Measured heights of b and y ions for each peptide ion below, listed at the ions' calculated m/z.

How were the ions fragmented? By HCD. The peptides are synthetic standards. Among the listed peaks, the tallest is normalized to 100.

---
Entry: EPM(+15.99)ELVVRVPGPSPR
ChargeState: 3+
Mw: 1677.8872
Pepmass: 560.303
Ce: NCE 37
mz_values: [175.119, 272.172, 305.669, 359.204, 433.254, 456.257, 482.788, 513.278, 532.322, 588.864, 610.331, 653.385, 709.399, 726.903]
intensity_values: [14, 6, 9, 2, 18, 10, 46, 15, 100, 68, 67, 51, 16, 9]
ion: ["y(1)", "y(2)", "y(6)++", "y(3)", "y(8)++", "y(4)", "y(9)++", "y(5)", "y(10)++", "y(11)++", "y(6)", "y(12)++", "y(7)", "y(13)++"]

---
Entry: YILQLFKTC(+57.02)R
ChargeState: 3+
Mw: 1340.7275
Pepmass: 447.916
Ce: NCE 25
mz_values: [175.119, 218.602, 277.155, 282.650, 335.150, 356.184, 390.239, 412.726, 436.197, 476.755, 518.297, 533.297, 564.292, 589.839, 631.381, 711.361, 824.445, 952.503, 1065.587]
intensity_values: [1, 1, 7, 1, 1, 1, 1, 5, 4, 9, 1, 100, 4, 26, 1, 5, 6, 1, 1]
ion: ["y(1)", "y(3)++", "b(2)", "y(4)++", "y(2)", "y(5)++", "b(3)", "y(6)++", "y(3)", "y(7)++", "b(4)", "y(8)++", "y(4)", "y(9)++", "b(5)", "y(5)", "y(6)", "y(7)", "y(8)"]

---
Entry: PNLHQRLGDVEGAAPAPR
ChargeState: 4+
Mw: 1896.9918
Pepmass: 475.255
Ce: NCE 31
mz_values: [175.119, 212.103, 220.634, 256.153, 272.172, 325.187, 343.209, 344.518, 373.706, 377.540, 420.555, 430.248, 439.562, 440.262, 458.759, 462.246, 463.241, 511.299, 516.273, 525.278, 565.807, 575.301, 590.305, 630.328, 639.357, 658.839, 694.357, 729.876, 746.406, 862.447, 1031.538, 1316.671]
intensity_values: [9, 9, 38, 5, 17, 4, 13, 3, 1, 1, 1, 1, 4, 100, 1, 3, 1, 10, 34, 8, 17, 2, 2, 12, 5, 62, 31, 3, 1, 1, 2, 1]
ion: ["y(1)", "b(2)", "y(4)++", "y(5)++", "y(2)", "b(3)", "y(3)", "b(9)+++", "b(6)++", "b(10)+++", "b(11)+++", "b(7)++", "b(12)+++", "y(4)", "b(8)++", "b(4)", "b(13)+++", "y(5)", "b(9)++", "y(15)+++", "b(10)++", "b(17)+++", "b(5)", "b(11)++", "y(7)", "b(12)++", "b(13)++", "b(14)++", "b(6)", "b(17)++", "b(9)", "b(12)"]

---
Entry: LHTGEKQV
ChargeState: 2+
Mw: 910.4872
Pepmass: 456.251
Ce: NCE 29
mz_values: [118.086, 246.145, 251.150, 352.198, 374.240, 397.711, 399.709, 538.262, 560.304, 661.352, 666.357, 798.410]
intensity_values: [3, 8, 100, 14, 8, 18, 39, 12, 9, 43, 21, 3]
ion: ["y(1)", "y(2)", "b(2)", "b(3)", "y(3)", "b(7)++", "y(7)++", "b(5)", "y(5)", "y(6)", "b(6)", "y(7)"]

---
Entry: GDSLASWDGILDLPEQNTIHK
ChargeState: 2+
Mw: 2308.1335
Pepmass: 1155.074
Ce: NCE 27
mz_values: [260.088, 284.172, 373.172, 444.209, 498.303, 531.241, 612.346, 717.320, 832.347, 889.957, 933.473, 966.500, 968.992, 1002.453, 1025.534, 1069.050, 1079.584, 1082.021, 1115.537, 1194.611, 1230.564, 1307.695, 1343.648, 1420.779, 1477.801, 1592.828, 1865.939]
intensity_values: [5, 12, 4, 5, 3, 11, 3, 4, 16, 8, 28, 100, 13, 15, 4, 14, 49, 5, 12, 52, 21, 63, 18, 5, 37, 22, 3]
ion: ["b(3)", "y(2)", "b(4)", "b(5)", "y(4)", "b(6)", "y(5)", "b(7)", "b(8)", "y(15)++", "y(16)++", "y(8)", "y(17)++", "b(10)", "y(18)++", "y(19)++", "y(9)", "b(20)++", "b(11)", "y(10)", "b(12)", "y(11)", "b(13)", "y(12)", "y(13)", "y(14)", "y(16)"]